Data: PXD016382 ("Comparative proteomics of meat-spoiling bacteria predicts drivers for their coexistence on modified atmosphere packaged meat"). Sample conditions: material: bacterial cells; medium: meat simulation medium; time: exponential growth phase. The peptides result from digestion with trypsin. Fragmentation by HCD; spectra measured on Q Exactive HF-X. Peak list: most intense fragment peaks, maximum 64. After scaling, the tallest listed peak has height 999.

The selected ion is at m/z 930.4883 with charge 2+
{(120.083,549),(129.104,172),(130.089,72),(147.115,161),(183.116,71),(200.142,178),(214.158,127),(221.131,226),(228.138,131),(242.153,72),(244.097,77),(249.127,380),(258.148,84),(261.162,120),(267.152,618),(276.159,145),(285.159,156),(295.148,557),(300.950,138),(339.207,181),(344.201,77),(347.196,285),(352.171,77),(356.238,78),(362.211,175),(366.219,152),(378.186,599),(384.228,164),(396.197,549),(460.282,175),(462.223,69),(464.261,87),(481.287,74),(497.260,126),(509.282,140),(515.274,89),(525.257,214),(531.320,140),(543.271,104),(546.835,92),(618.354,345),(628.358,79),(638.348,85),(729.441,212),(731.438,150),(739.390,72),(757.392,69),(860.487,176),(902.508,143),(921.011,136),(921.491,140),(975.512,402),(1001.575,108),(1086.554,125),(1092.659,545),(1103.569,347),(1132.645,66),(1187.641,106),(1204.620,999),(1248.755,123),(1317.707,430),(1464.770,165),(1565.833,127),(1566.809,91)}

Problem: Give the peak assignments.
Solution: {"120.08": "Imm-F", "129.10": "y1-H2O", "130.09": "y1-NH3", "147.12": "y1", "221.13": "int(FT-CO)", "244.10": "int(QD)", "249.13": "int(FT)", "258.15": "y2-H2O", "261.16": "int(FL)", "267.15": "a2", "276.16": "y2", "295.15": "b2", "344.20": "int(TFL-H2O)", "347.20": "y3", "362.21": "int(TFL)", "378.19": "b3-H2O", "396.20": "b3", "460.28": "y4", "509.28": "int(FTFL)", "515.27": "a4", "525.26": "b4-H2O", "531.32": "y5", "543.27": "b4", "618.35": "y6", "638.35": "b5-H2O", "731.44": "y7", "739.39": "b6-H2O", "860.49": "y8", "921.49": "parent-H2O^2", "975.51": "y9", "1086.55": "y10-NH3", "1103.57": "y10", "1204.62": "y11", "1317.71": "y12", "1464.77": "y13", "1565.83": "y14", "1566.81": "b14-H2O"}

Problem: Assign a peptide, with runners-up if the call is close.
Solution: FFTFLTQDEISALAEK [almost certain]

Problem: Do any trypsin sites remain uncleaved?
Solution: Missed sites: 0.

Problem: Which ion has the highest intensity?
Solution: You are looking at y11 at m/z 1204.620, which corresponds to the last 11 residues (TQDEISALAEK), charge 1+.

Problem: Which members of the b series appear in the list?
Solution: b2, b3 and b4.

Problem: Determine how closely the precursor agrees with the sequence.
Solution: Expected m/z 930.4749; deviation +14.4 ppm.